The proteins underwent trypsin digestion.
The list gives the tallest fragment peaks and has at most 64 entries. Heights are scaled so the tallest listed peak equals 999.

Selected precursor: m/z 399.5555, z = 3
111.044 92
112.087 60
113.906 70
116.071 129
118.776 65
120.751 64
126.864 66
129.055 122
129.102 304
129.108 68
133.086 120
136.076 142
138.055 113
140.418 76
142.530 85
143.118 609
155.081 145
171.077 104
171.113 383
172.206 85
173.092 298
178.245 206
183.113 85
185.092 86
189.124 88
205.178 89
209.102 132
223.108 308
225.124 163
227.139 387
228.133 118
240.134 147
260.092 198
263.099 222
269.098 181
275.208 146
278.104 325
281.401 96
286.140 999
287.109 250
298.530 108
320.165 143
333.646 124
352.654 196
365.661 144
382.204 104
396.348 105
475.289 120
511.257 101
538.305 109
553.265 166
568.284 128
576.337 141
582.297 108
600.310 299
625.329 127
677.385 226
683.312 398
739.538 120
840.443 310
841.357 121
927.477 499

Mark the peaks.
mz,ion
275.208,y2 +KK
475.289,y4 +AE
576.337,y5 +T
677.385,y6 +T
840.443,y7 +Y
927.477,y8 +S
171.113,b2 +VA
129.102,y1-H2O
143.118,a2
136.076,immonium Y

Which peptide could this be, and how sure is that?
VAVSYTTAEKK
Reliability: 99%

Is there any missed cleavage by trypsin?
The peptide has 1, after K10.

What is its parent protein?
Endolytic murein transglycosylase (mltG, Q8CYJ8), residues 132 to 142.

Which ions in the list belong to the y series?
y2, y4, y5, y6, y7 and y8.

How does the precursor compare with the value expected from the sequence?
Theoretical m/z = 399.5556, thus error = -0.2 ppm.